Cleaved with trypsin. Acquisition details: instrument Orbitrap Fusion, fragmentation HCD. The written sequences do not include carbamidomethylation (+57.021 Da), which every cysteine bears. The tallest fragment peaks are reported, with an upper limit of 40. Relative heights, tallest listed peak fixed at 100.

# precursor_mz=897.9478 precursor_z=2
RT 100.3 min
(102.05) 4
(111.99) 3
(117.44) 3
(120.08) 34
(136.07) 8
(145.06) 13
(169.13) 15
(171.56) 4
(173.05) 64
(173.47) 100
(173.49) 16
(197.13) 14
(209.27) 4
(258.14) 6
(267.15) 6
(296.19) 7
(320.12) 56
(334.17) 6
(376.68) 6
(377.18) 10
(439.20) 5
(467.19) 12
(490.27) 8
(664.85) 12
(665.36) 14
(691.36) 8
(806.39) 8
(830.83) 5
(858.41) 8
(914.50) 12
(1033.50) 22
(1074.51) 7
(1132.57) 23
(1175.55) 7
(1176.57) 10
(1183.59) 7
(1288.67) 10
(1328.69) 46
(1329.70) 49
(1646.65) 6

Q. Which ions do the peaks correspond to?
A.
immonium E	102.05
immonium F	120.08
a1	145.06
int PV-CO	169.13
b1	173.05
int PV	197.13
y2-NH3	258.14
int PVV	296.19
b2	320.12
a3	439.20
b3	467.19
y12 2+	664.85
y12 2+ isotope	665.36
y6	691.36
y7	806.39
b7-H2O	858.41
y9	1033.50
y10	1132.57
y12	1328.69
y12 isotope	1329.70

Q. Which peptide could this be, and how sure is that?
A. [+43.0058]-EFFPVVNLDDSTLQK
Match confidence: highly likely, 90%
Close rivals: -